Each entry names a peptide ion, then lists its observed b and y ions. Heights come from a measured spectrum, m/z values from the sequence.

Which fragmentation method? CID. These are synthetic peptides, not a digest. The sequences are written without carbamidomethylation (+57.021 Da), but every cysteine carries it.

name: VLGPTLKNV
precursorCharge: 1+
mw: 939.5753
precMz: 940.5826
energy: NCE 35
ions:
  360.224: 0.13  # y3
  468.282: 0.11  # b5
  473.308: 0.12  # y4
  581.366: 0.64  # b6
  671.409: 0.30  # y6
  709.461: 0.37  # b7
  728.430: 1.00  # y7
  823.504: 0.72  # b8
  841.514: 0.39  # y8

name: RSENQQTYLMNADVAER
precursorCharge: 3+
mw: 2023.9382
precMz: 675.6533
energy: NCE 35
ions:
  304.162: 0.12  # y2
  372.175: 0.02  # b6 2+
  373.183: 0.02  # b3
  375.199: 0.35  # y3
  387.691: 0.05  # y7 2+
  422.699: 0.09  # b7 2+
  453.211: 0.20  # y8 2+
  474.267: 0.19  # y4
  487.226: 0.09  # b4
  504.231: 0.22  # b8 2+
  509.753: 0.10  # y9 2+
  560.773: 0.62  # b9 2+
  589.294: 0.64  # y5
  591.285: 0.13  # y10 2+
  615.284: 0.04  # b5
  626.293: 0.72  # b10 2+
  641.808: 0.03  # y11 2+
  660.331: 0.33  # y6
  683.314: 0.07  # b11 2+
  705.838: 0.03  # y12 2+
  718.833: 1.00  # b12 2+
  743.343: 0.06  # b6
  769.867: 0.01  # y13 2+
  774.374: 0.88  # y7
  776.346: 0.34  # b13 2+
  825.881: 0.61  # b14 2+
  826.888: 0.28  # y14 2+
  844.391: 0.14  # b7
  861.399: 0.32  # b15 2+
  891.410: 0.01  # y15 2+
  905.415: 0.60  # y8
  925.921: 0.26  # b16 2+
  1007.454: 0.22  # b8
  1018.499: 0.25  # y9
  1120.538: 0.19  # b9
  1181.562: 0.06  # y10
  1251.579: 0.04  # b10
  1282.610: 0.02  # y11

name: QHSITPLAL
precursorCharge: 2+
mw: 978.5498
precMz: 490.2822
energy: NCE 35
ions:
  203.139: 0.08  # y2
  389.216: 0.05  # b7 2+
  413.276: 0.19  # y4
  424.735: 1.00  # b8 2+
  466.241: 0.02  # b4
  514.324: 0.03  # y5
  567.289: 0.14  # b5
  777.425: 0.17  # b7
  848.462: 0.13  # b8

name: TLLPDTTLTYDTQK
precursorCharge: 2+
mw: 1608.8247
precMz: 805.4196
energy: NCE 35
ions:
  328.223: 0.09  # b3
  376.219: 0.03  # y3
  491.246: 0.04  # y4
  641.350: 0.01  # b6
  641.812: 1.00  # y11 2+
  654.309: 0.06  # y5
  698.354: 0.58  # y12 2+
  742.398: 0.03  # b7
  755.357: 0.14  # y6
  855.482: 0.03  # b8
  868.441: 0.06  # y7
  956.530: 0.02  # b9
  969.489: 0.06  # y8
  1070.536: 0.05  # y9
  1119.593: 0.02  # b10
  1185.563: 0.02  # y10
  1234.620: 0.02  # b11
  1282.616: 0.98  # y11
  1395.700: 0.07  # y12